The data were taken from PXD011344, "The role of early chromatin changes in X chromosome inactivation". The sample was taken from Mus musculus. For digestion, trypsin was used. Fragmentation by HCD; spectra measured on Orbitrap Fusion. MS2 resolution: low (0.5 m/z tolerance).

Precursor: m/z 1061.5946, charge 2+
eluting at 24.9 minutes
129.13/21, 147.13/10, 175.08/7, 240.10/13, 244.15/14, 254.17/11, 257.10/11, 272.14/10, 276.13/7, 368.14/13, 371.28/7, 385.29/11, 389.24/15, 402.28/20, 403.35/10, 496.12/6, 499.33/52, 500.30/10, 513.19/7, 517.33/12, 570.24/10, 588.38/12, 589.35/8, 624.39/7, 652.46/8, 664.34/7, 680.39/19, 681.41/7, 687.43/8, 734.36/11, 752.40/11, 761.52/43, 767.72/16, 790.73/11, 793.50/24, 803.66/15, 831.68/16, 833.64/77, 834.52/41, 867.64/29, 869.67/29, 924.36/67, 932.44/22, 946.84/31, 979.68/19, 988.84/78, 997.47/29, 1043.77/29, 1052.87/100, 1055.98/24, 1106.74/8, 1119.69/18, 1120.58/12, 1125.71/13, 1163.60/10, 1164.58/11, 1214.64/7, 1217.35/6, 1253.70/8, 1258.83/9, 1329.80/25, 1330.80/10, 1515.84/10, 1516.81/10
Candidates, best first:
  ISALTGHLANKEAEVAKLEK (confidence 0.99)
PTMs: none; Calculated mass: 2121.1794 Da; Mass error: -2.2 ppm; Explained intensity: 52%; Protein match: Ankycorbin (Rai14, Q9EP71); Species: Mus musculus; Measured neutral mass: 2121.175 Da
Peak labels:
147.13 y1
276.13 y2
389.24 y3
517.33 y4
588.38 y5
687.43 y6
1258.83 y11
1329.80 y12
790.73 y14^2
272.14 b3
385.29 b4
680.39 b7
793.50 b8
1106.74 b11
803.66 b16^2
867.64 b17^2
924.36 b18^2
988.84 b19^2
129.13 y1-H2O
371.28 y3-H2O
499.33 y4-H2O
254.17 b3-H2O
244.15 a3
652.46 a7
869.67 y16^2 or y8-H2O
1052.87 parent-H2O^2
500.30 y4-H2O+i
681.41 b7+i
1330.80 y12+i